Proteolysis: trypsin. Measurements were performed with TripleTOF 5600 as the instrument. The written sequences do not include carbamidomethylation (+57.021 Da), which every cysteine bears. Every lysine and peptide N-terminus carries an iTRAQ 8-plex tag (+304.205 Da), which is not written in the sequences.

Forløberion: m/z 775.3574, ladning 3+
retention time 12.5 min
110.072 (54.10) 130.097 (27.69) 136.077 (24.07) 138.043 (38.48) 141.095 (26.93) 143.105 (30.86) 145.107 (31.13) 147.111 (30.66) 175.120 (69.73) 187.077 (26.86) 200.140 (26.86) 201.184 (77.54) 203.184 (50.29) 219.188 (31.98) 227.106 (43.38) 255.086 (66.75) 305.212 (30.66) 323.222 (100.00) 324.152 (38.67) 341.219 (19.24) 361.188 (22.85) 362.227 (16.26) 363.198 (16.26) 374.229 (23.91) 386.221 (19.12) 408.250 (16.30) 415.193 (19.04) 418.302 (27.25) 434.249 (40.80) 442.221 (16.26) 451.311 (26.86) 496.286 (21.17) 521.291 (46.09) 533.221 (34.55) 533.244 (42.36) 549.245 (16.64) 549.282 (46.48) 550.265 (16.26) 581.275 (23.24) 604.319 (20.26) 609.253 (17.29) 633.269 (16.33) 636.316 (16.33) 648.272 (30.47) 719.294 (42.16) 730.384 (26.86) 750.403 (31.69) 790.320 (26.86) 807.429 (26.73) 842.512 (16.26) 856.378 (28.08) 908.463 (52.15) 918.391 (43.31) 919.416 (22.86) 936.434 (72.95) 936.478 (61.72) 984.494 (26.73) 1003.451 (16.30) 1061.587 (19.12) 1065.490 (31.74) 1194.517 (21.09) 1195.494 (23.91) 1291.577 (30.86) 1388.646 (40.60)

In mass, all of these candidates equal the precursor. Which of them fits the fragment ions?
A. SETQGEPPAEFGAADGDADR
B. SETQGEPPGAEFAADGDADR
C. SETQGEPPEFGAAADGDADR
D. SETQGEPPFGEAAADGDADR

C = SETQGEPPEFGAAADGDADR.

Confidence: very strong
Assignments:
y1 175.12
y3 361.19
b2 521.29
y5 533.22
y11^2+ 533.24
b3-H2O 604.32
y6 648.27
y7 719.29
b4 750.40
y8 790.32
b5 807.43
y10 918.39
b6-NH3 919.42
b6 936.48
y11 1065.49
y12 1194.52
y13 1291.58
b10-H2O 1388.65